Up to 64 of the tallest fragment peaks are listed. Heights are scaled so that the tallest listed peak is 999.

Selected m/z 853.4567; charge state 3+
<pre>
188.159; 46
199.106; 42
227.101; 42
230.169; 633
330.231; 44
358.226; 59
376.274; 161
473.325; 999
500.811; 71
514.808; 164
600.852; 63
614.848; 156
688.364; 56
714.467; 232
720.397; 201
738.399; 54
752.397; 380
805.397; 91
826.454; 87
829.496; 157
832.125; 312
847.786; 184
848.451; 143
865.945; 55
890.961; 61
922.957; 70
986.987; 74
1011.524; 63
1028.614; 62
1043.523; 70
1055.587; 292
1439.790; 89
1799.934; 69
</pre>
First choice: (tmt)-QK(tmt)PSEAEM(ox)QPEDGALPK(tmt)
Reliability: 99%
Precursor mass error: -7.2 ppm
Intensity explained: 81%
Bonds covered: 10 of 16
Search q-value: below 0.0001
Protein match: A-kinase anchor protein 5 (Akap5, P24587)
Precursor neutral mass: 2557.348 Da
Residues the ladder does not order: K2-E5, A6-E7, P10-E11, G13-A14
Ion assignments: 199.11 int. PE-CO, 227.10 int. PE, 230.17 intact tag, 330.23 a1, 358.23 b1, 376.27 y1, 473.33 y2, 514.81 b5++, 614.85 b7++, 688.36 b8++, 714.47 y5, 752.40 b9++, 829.50 y6, 832.13 precursor-CH4SO+++, 847.79 precursor-NH3+++, 922.96 b12++, 986.99 b14++, 1028.61 b5, 1043.52 b15++, 1055.59 y8, 1439.79 b9-CH4SO

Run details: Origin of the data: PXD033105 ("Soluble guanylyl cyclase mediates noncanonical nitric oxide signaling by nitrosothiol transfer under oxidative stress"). The study's record names Mus musculus and Rattus norvegicus. The peptides come from proteins digested with trypsin. Mass spectrometer used: Q Exactive HF.